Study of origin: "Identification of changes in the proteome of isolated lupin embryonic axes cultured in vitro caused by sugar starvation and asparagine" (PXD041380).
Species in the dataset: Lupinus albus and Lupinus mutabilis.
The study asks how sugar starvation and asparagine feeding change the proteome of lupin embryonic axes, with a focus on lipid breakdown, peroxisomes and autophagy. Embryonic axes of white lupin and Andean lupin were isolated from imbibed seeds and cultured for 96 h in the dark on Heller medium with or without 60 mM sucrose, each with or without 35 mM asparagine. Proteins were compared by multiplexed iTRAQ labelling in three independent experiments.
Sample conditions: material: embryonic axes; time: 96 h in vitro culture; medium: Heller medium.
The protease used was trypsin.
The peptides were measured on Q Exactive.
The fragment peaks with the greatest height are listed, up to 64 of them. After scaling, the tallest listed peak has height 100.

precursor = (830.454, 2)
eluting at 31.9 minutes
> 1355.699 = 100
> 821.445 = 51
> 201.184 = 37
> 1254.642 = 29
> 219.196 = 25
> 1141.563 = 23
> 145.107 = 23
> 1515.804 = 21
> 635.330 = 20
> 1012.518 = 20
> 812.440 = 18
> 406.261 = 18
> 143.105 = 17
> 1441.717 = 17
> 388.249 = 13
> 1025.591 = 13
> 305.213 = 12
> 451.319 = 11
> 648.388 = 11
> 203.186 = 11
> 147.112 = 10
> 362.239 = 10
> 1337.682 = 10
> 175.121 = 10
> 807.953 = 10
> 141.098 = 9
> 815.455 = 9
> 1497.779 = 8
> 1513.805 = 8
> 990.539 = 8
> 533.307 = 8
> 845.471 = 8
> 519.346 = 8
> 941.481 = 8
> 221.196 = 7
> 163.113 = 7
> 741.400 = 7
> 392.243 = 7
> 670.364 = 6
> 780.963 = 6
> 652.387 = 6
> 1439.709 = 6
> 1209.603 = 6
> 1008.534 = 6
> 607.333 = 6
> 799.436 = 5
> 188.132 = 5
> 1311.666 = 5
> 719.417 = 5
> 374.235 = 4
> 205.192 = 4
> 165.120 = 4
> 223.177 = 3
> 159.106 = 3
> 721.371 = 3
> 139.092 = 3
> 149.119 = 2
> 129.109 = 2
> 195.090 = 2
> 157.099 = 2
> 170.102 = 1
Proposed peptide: [iTRAQ8plex]-TIEAEAAHGTVTR
Conf.: 0.80
Alternative assignments: [iTRAQ8plex]-TLEAEAAHGTVTR (0.15)
Identified fragments for the leading candidate:
175.121  y1
533.307  y5
670.364  y6
741.400  y7
812.440  y8
941.481  y9
1012.518  y10
1141.563  y11
1254.642  y12
406.261  b1
519.346  b2
648.388  b3
719.417  b4
990.539  b7
821.445  precursor-H2O 2+
305.213  tag ion